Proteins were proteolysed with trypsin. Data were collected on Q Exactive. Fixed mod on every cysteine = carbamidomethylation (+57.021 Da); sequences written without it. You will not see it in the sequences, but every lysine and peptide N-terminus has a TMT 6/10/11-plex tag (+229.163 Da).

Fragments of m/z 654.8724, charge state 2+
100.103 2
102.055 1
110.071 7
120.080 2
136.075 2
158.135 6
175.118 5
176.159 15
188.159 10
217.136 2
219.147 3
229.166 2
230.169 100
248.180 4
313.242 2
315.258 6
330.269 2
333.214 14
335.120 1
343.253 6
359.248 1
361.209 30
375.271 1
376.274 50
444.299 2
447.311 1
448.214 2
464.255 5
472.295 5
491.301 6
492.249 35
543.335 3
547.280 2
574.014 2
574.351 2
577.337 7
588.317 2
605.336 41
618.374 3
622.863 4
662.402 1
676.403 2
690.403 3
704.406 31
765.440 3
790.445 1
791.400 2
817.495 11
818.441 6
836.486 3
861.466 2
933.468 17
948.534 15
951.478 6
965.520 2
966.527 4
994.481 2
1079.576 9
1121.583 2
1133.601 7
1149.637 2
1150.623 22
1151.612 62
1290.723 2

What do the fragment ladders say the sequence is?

A neutral mass of 1307.730 Da follows from the precursor at m/z 654.8724 with charge 2+.

y ladder as read from the C-terminus, with water plus a proton (19.018) as the base:
y1 376.274: +357.256 = K(+229.16)
y2 491.301: +115.027 = D
y ion 817.495: +326.194 = a gap of unknown composition
y ion 948.534: +131.039 = M
Subtract the last y ion from the whole peptide (MH+): 360.20 = M with the terminal +229.16

The b ladder begins at 1.007 (a proton) and is read from the N-terminus:
b1 361.209: +360.202 = M with the terminal +229.16
b2 492.249: +131.040 = M
b3 605.336: +113.087 = L/I
b4 704.406: +99.070 = V
b5 818.441: +114.035 = N
b6 933.468: +115.027 = D
Final b -> MH+ less water: 357.26 = K(+229.16)

Peptide: MMIVNDK | calculated mass: 1307.735 Da. These steps cannot tell L from I.

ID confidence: near certain, 99%
Peak annotations: 230.169 -> cleaved tag | 333.214 -> a1 | 359.248 -> y1-NH3 | 361.209 -> b1 | 376.274 -> y1 | 464.255 -> a2 | 491.301 -> y2 | 492.249 -> b2 | 577.337 -> a3 | 588.317 -> y3-NH3 | 605.336 -> b3 | 676.403 -> a4 | 704.406 -> b4 | 790.445 -> a5 | 817.495 -> y5 | 818.441 -> b5 | 933.468 -> b6 | 948.534 -> y6